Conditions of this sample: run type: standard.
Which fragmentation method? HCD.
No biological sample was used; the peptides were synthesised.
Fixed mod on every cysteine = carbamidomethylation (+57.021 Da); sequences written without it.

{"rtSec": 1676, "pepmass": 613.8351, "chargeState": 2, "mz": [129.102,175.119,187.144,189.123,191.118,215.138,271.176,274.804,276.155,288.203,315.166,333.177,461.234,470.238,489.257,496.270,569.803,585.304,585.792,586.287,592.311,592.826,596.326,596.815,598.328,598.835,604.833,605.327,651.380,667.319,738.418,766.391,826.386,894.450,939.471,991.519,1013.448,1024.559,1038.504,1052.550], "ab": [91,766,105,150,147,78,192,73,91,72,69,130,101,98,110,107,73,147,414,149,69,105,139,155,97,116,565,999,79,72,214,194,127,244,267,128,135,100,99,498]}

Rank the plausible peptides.
AFNRSSYLIR
ID confidence: 99%
Could also be: -

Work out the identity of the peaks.
175.119: y_1 | 191.118: a_2 | 271.176: y_2-NH3 | 288.203: y_2 | 461.234: b_8-H2O²⁺ | 470.238: b_8²⁺ | 489.257: b_4 | 496.270: y_8-NH3²⁺ | 569.803: y_9-NH3²⁺ | 604.833: p-H2O²⁺ | 605.327: p-NH3²⁺ | 651.380: y_5 | 738.418: y_6 | 826.386: b_7 | 939.471: b_8 | 1024.559: a_9 | 1052.550: b_9

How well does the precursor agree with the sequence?
m/z (calc) = 613.8357; error = -0.9 ppm.

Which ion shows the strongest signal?
You are looking at p-NH3²⁺ at m/z 605.327, which corresponds to the whole peptide after loss of ammonia.